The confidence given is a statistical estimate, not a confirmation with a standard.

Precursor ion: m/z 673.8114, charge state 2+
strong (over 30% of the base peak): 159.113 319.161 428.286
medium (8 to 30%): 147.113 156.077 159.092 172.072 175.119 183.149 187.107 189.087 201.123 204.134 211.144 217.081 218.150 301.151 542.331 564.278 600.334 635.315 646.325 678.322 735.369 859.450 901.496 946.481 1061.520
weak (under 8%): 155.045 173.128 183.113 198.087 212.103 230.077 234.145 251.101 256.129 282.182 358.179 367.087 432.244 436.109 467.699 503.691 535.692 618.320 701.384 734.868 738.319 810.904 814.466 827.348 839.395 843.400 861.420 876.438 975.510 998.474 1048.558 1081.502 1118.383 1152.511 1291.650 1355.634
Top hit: GNNDSWMNPLAK (almost certain, 99%)
Precursor error: -0.2 ppm; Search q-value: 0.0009; Observed mass: 1345.608 Da
Matched peaks: y4 at 428.286; y7 at 859.450; y5 at 542.331; y2-17 at 201.123; y8 at 946.481; y2 at 218.150; y1 at 147.113; b2 at 172.072; imm(W) at 159.092; int(PLA) at 282.182; b2-17 at 155.045

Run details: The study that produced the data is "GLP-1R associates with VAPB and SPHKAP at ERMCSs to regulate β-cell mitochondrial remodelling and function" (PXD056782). The sample comes from Rattus norvegicus. The sample: material: beta cell line (insulinoma cells); extract: anti-FLAG co-immunoprecipitate, on-bead tryptic digest. Cleavage enzyme: trypsin. Instrument: Q Exactive, HCD.